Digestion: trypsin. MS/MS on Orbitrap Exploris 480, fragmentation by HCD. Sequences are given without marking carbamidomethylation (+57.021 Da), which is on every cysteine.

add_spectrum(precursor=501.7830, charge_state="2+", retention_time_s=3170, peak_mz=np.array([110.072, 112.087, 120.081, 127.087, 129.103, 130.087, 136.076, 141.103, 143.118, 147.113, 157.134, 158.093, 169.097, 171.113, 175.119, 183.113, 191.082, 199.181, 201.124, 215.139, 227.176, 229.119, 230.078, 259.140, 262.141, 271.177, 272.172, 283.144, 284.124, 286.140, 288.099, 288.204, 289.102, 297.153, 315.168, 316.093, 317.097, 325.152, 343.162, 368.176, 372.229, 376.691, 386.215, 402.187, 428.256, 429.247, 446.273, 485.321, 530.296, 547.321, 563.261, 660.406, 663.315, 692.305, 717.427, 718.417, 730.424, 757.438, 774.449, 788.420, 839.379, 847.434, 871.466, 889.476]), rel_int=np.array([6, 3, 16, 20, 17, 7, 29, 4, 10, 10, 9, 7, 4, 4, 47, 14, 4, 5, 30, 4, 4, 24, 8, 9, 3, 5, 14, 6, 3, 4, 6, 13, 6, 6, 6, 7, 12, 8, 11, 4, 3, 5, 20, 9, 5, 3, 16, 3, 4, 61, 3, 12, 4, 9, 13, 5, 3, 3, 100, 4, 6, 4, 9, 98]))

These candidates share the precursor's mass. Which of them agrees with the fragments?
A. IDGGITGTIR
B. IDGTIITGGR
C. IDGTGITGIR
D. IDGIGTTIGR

The answer is IDGGITGTIR, option A. Series b and y, matched ions: 11 for A, 6 for B, 8 for C and 8 for D.

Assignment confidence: secure, 99%
Assignments: immonium R-NH3 (112.087), int. GI-CO (143.118), y1-NH3 (158.093), int. GI (171.113), y1 (175.119), a2 (201.124), int. IT (215.139), b2 (229.119), int. DGG (230.078), y2-NH3 (271.177), b3 (286.140), y2 (288.204), a4 (315.168), b4-H2O (325.152), b4 (343.162), y3-NH3 (372.229), y4-NH3 (429.247), y4 (446.273), y5-NH3 (530.296), y5 (547.321), y6 (660.406), y7 (717.427), y8 (774.449), y9-H2O (871.466), y9 (889.476)